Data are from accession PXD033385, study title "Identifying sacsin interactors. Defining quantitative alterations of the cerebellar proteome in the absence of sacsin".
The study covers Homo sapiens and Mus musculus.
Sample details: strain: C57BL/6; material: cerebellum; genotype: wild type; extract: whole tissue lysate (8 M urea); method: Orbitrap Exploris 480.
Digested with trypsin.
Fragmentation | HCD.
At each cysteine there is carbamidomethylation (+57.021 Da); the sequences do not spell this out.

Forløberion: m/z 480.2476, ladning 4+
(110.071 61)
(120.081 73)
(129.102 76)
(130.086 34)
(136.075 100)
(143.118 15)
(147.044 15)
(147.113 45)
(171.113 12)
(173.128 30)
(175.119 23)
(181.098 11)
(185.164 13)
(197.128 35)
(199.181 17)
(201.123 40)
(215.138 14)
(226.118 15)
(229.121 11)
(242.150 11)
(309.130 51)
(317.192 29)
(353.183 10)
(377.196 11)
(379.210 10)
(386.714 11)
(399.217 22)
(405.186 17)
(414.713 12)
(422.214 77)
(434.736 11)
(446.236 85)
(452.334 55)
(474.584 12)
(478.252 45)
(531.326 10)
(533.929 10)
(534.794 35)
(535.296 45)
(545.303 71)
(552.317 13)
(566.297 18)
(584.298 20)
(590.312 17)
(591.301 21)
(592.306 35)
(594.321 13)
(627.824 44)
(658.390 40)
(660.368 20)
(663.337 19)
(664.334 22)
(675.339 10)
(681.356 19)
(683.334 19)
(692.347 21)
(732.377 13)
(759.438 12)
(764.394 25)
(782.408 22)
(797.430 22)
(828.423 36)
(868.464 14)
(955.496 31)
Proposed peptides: {"[+43.0058]-HQLLEADISAHEDRLK": 0.80, "none of these": 0.20}
Assigned peaks:
  110.071 immonium H
  129.102 y1-18
  130.086 y1-17
  147.113 y1
  309.130 b2
  399.217 y6^2
  405.186 b3-17
  422.214 b3
  434.736 y7^2
  478.252 y8^2
  531.326 y4
  534.794 y9^2
  535.296 b4
  591.301 b15^3
  592.306 y10^2
  627.824 y11^2
  660.368 y5
  683.334 y12-18^2
  692.347 y12^2
  797.430 y6
  868.464 y7
  955.496 y8